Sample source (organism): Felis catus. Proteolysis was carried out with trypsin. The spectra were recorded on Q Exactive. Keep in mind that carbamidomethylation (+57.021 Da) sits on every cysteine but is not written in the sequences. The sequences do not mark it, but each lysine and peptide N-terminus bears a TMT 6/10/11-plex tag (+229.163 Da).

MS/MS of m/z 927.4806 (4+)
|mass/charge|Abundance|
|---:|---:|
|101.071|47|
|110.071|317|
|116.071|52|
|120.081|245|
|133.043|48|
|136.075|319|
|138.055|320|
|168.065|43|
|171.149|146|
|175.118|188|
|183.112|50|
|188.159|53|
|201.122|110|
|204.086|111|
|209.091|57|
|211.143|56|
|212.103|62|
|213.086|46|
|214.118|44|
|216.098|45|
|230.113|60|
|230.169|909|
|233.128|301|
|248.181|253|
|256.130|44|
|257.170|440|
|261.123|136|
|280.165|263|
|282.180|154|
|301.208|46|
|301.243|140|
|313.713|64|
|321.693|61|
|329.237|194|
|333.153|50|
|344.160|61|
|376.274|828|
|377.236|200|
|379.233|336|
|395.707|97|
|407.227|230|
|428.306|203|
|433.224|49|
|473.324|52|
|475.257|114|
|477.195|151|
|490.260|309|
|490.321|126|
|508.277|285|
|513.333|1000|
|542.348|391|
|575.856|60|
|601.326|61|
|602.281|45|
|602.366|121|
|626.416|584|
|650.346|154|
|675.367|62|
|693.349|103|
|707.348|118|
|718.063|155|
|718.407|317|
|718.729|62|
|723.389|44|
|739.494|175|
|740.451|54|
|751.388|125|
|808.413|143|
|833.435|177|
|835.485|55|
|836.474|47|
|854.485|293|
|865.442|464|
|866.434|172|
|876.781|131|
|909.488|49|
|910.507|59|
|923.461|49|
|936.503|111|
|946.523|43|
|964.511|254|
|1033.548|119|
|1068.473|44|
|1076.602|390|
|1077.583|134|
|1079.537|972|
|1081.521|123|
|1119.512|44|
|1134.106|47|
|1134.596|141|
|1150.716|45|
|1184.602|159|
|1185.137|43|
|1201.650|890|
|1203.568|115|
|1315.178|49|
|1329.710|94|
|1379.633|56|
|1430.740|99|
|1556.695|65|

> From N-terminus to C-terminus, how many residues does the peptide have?
A total of 28 residues.

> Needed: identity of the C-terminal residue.
Lysine (K)

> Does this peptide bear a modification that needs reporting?
None to report.

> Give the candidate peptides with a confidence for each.
FLCTGGVDPYTDPNTCKGDSGGPLIIHK
ID confidence: 99%
Alternative assignments: none close

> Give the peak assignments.
513.333 = y2, 1079.537 = b8, 230.169 = tag ion, 376.274 = y1, 626.416 = y3, 865.442 = b6, 257.170 = y2(2+), 1076.602 = y16(2+), 136.075 = Y immonium, 110.071 = H immonium, 233.128 = int(PY-CO), 964.511 = b7, 120.081 = F immonium, 377.236 = b1, 739.494 = y4, 718.063 = y16(3+), 650.346 = b3, 477.195 = int(DPYT), 808.413 = b5, 261.123 = int(PY), 490.321 = b2, 751.388 = b4, 313.713 = y3(2+), 212.103 = int(PN), 575.856 = y9(2+), 211.143 = int(PL), 1379.633 = b22(2+), 133.043 = C(cam) immonium, 1134.106 = y17(2+), 213.086 = int(DP), 1150.716 = y9, 216.098 = int(NT), 214.118 = int(GGV)

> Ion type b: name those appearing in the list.
b1, b2, b3, b4, b5, b6, b7, b8 and b22.

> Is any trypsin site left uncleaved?
Yes: after K17 (1 in all).